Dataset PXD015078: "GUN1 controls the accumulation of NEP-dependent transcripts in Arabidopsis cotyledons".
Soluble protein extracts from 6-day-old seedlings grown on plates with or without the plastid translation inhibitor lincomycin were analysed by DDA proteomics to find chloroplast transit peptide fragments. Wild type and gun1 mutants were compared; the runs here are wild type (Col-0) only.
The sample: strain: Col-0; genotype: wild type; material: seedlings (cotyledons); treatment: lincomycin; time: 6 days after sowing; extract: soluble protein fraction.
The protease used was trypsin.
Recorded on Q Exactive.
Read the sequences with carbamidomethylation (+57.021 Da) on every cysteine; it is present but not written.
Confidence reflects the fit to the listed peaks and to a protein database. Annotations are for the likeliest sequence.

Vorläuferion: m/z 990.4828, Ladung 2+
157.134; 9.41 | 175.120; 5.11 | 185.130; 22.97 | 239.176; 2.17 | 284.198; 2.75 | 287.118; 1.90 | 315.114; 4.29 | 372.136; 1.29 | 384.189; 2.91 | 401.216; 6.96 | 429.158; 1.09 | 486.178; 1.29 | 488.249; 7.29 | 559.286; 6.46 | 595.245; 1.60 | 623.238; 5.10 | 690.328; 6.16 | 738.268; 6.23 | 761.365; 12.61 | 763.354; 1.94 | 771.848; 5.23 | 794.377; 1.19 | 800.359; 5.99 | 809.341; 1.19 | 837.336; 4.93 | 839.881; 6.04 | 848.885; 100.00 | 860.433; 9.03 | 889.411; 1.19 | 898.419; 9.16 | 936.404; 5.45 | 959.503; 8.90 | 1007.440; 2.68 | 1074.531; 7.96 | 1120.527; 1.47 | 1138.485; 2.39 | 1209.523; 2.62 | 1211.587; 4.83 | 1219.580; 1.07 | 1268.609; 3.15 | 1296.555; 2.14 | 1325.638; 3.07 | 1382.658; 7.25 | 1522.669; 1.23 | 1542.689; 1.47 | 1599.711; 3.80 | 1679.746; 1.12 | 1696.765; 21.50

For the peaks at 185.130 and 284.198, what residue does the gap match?
The interval measures 99.068 and matches valine (V), residue mass 99.068.

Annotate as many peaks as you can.
157.134  a2
175.120  y1
185.130  b2
284.198  b3
315.114  int(PGC)
372.136  int(PGCG)
384.189  y3-NH3
401.216  y3
429.158  int(PGCGG)
486.178  int(PGCGGG)
488.249  y4
559.286  y5
690.328  y6
761.365  y7
771.848  y15++
800.359  y16++
839.881  y17-H2O++
848.885  y17++
860.433  y8
889.411  y18-H2O++
898.419  y18++
959.503  y9
1074.531  y10
1120.527  b12
1211.587  y11
1268.609  y12
1325.638  y13
1382.658  y14
1542.689  y15
1599.711  y16
1679.746  y17-NH3
1696.765  y17

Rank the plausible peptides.
ALVPGCGGGHDVVAMASPER (0.99)

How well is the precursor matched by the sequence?
The m/z calculates to 990.4749, so the error is +7.9 ppm.

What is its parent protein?
Thiocyanate methyltransferase 1 (HOL1, Q0WP12), residues 70 to 89 (shared; other genes: 1).

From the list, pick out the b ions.
b2, b3 and b12.